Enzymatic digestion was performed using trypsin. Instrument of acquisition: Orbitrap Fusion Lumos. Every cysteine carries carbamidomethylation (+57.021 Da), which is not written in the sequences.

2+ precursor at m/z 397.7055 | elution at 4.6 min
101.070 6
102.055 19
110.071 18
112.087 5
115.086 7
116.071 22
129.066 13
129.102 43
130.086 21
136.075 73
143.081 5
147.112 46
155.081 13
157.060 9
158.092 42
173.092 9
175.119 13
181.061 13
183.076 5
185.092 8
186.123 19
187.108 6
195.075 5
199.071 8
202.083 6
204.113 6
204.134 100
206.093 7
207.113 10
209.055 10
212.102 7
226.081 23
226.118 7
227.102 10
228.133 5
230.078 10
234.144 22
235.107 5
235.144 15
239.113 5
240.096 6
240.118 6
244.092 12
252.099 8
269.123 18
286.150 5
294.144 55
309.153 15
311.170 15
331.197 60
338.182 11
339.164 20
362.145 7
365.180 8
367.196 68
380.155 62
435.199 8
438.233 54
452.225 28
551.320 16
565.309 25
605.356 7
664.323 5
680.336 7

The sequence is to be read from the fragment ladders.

Taking the precursor at m/z 397.7055 with its charge of 2+, we get a neutral mass of 793.396 Da.

y ladder, starting at 19.018 for water plus a proton, read from the C-terminus:
y1 147.112: +128.094 = K
y2 204.134: +57.022 = G
y3 367.196: +163.062 = Y
y4 438.233: +71.037 = A
y5 551.320: +113.087 = L/I
Intact peptide (MH+) less the final y ion: 243.08 = a gap that may be D + Q, or E + N, or G + W (this step gives no order)

So far the sequence reads (243.08 Da)LAYGK, with masses in place of the unread parts. Leu and Ile weigh the same, so both are written L.

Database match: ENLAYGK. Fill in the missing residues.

EN weighs 243.086, for the gap of 243.08.
Whole peptide: calculated 793.397 Da, measured 793.396.

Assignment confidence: 98%
Peak identities: 102.055 a1 | 129.102 y1-H2O | 130.086 y1-NH3 | 136.075 Imm-Y | 147.112 y1 | 186.123 y2-H2O | 187.108 y2-NH3 | 204.134 y2 | 226.081 b2-H2O | 244.092 b2 | 339.164 b3-H2O | 367.196 y3 | 438.233 y4 | 551.320 y5